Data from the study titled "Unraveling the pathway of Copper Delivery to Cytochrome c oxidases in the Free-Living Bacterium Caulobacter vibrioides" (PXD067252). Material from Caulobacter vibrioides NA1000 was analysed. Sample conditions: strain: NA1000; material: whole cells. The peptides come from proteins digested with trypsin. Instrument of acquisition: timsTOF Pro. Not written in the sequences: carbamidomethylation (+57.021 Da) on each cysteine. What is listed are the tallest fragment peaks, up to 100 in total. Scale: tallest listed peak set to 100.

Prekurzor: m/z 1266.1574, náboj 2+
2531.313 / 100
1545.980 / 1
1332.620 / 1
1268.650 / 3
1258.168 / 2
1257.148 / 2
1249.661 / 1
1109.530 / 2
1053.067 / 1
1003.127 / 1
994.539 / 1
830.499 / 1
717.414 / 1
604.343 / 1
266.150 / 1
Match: EIADDVIDHEGLKEHLISTLQR
Match probability: 60%
Could also be: other (prob. 40%)
Observed mass: 2530.300 Da
Ions assigned: 2531.313 parent, 1257.148 parent-H2O 2+, 604.343 y5, 717.414 y6, 830.499 y7, 994.539 y17 2+